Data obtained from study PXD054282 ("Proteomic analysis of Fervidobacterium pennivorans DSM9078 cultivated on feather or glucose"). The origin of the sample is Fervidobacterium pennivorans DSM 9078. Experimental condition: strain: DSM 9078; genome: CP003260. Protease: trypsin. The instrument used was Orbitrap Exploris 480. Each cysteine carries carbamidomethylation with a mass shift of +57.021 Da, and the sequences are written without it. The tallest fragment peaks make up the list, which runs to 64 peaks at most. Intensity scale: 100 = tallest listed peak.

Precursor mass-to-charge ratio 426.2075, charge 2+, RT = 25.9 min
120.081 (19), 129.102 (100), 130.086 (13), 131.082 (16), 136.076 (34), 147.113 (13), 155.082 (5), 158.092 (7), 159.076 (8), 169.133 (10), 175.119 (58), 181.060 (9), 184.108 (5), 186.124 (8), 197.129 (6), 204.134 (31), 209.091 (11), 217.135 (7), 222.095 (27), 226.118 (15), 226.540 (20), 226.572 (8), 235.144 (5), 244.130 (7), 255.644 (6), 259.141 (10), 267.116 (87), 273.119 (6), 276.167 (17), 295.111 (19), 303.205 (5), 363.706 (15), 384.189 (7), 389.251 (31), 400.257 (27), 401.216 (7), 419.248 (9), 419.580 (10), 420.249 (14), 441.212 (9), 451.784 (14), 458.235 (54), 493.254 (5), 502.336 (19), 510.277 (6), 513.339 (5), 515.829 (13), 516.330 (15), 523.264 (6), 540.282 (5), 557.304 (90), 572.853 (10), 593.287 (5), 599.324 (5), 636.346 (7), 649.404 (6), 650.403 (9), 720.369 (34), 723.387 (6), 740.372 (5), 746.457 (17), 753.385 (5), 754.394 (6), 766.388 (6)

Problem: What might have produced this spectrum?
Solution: MYVGPER
Conf.: very strong
Close rivals: none found

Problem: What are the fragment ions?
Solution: 175.119 = y1 +R | 401.216 = y3 +PE | 458.235 = y4 +G | 557.304 = y5 +V | 720.369 = y6 +Y | 295.111 = b2 +MY | 158.092 = y1-NH3 | 384.189 = y3-NH3 | 441.212 = y4-NH3 | 540.282 = y5-NH3 | 267.116 = a2 | 136.076 = immonium Y
Probably co-isolated: ENKRPFLITR, charge 3, m/z 425.25; its peaks: 276.167 = y2 | 389.251 = y3 | 502.336 = y4 | 649.404 = y5 | 746.457 = y6